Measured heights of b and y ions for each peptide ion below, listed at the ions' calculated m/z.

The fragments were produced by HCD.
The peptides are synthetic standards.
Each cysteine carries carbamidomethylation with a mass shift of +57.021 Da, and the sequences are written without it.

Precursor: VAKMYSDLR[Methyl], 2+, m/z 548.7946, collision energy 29
997.514:0.050 y8
926.476:0.230 y7
798.381:1.000 y6
795.371:0.130 b7
667.341:0.700 y5
593.312:0.040 b5
504.278:0.170 y4
499.260:0.330 y8^2
463.742:0.650 y7^2
430.248:0.200 b4
417.246:0.030 y3
302.219:0.720 y2
299.208:0.100 b3
189.135:0.050 y1
171.113:0.090 b2

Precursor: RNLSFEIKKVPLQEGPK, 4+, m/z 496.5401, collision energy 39
1123.683:0.030 y10
995.588:0.160 y9
988.557:0.150 b8
867.493:0.280 y8
860.462:0.290 b7
800.459:0.060 y14^2
768.425:0.910 y7
747.378:0.800 b6
713.432:0.040 b12^2
671.372:0.320 y6
618.336:0.610 b5
608.364:0.360 b10^2
562.345:0.130 y10^2
558.830:0.150 b9^2
558.288:0.380 y5
475.957:0.030 b12^3
471.267:1.000 b4
438.263:0.100 b11^3
430.230:0.440 y4
412.927:0.040 y11^3
405.912:0.040 b10^3
384.716:0.180 y7^2
384.235:0.610 b3
374.193:0.020 b6^2
301.187:0.890 y3
271.151:0.560 b2
244.166:0.440 y2
236.137:0.090 b4^2
147.113:0.460 y1

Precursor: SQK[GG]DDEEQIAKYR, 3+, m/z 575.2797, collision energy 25
1074.433:0.050 b8
1036.542:0.010 y8
946.375:0.030 b7
907.500:0.010 y7
817.332:0.030 b6
778.457:0.030 y6
754.871:1.000 y11^2
688.290:0.020 b5
650.398:0.090 y5
633.802:0.400 y10^2
594.262:0.020 b9^2
576.288:0.080 y9^2
573.263:0.020 b4
537.720:0.030 b8^2
518.775:0.080 y8^2
473.691:0.020 b7^2
466.277:0.040 y3
458.236:0.110 b3
454.253:0.040 y7^2
389.732:0.060 y6^2
338.182:0.030 y2
325.703:0.030 y5^2
269.161:0.020 y4^2
216.098:0.240 b2
175.119:0.020 y1